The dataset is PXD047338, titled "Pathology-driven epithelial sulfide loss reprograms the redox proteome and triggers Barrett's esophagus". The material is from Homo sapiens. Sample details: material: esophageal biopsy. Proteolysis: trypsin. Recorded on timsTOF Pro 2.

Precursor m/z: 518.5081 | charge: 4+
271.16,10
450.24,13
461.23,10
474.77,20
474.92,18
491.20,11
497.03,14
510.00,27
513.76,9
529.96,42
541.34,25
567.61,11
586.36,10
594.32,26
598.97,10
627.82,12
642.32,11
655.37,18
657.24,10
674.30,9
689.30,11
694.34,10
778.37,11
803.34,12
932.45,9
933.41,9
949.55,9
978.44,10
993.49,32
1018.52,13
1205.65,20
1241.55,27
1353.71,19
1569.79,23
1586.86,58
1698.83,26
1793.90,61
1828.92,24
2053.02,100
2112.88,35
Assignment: none found
Measured neutral mass: 2070.003 Da